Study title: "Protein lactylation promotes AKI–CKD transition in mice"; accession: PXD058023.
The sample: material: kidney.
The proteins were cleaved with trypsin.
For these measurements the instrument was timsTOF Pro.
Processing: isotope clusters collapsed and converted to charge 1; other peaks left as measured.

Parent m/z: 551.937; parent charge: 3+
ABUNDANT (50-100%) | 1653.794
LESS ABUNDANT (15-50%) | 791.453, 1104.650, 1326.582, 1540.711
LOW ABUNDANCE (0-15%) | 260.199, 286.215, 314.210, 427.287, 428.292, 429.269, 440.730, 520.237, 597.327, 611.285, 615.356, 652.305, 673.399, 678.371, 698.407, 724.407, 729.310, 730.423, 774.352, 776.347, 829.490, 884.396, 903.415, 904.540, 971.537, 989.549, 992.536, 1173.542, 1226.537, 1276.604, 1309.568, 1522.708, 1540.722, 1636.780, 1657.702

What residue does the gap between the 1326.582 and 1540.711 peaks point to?
The residue mass of lysine (K) with hydroxyisobutyrylation is 214.132, which matches the gap of 214.129.

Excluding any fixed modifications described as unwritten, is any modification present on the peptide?
Yes, the peptide bears hydroxyisobutyrylation on K2.

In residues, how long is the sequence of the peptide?
13 residues.

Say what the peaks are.
y5 at 611.285; y6 +Y at 774.352; y8^2 +HQ at 520.237; y11 +TAD at 1326.582; y12 +K(hib) at 1540.711; b3 +IK(hib)T at 429.269; b7^2 at 440.730; b10^2 +YME at 652.305; y7-18 at 884.396; y11-17 at 1309.568; y12-18 at 1522.708; b5-18 at 597.327; precursor at 1653.794

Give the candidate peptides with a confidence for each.
IK(hib)TADHQYMEGFK, 85% or other, 15%